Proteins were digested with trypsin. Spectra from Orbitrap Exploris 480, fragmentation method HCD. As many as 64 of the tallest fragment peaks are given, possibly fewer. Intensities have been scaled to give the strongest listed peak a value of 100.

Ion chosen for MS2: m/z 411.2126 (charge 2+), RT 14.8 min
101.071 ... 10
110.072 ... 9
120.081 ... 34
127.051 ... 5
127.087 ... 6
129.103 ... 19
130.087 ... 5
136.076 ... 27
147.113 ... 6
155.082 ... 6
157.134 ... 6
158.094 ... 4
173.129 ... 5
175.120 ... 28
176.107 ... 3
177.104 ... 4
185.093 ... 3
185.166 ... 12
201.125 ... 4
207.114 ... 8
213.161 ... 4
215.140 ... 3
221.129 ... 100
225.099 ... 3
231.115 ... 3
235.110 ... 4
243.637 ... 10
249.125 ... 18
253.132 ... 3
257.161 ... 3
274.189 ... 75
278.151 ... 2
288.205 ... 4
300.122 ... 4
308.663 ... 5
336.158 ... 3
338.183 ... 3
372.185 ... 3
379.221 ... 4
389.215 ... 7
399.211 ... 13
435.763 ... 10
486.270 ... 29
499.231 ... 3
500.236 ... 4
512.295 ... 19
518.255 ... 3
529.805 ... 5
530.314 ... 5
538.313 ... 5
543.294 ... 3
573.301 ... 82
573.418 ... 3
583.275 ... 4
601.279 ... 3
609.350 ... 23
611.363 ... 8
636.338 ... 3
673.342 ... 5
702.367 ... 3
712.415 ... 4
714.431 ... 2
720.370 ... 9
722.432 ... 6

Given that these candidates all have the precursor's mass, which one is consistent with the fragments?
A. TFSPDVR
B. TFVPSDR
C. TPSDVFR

It is A, TFSPDVR. Number of matched b and y ions: 9 for A, 4 for B and 3 for C.

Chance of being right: 99%
Peak identities: y1 (175.120), y2 (274.189), y3 (389.215), y4 (486.270), y4++ (243.637), y5 (573.301), y6 (720.370), b2 (249.125), b3 (336.158), y1-NH3 (158.094), y2-NH3 (257.161), y3-NH3 (372.185), y5-H2O++ (278.151), y6-H2O (702.367), b2-H2O (231.115), a2 (221.129), internal SP (185.093), internal FS-CO (207.114), internal FS (235.110), internal SPD (300.122), imm F (120.081)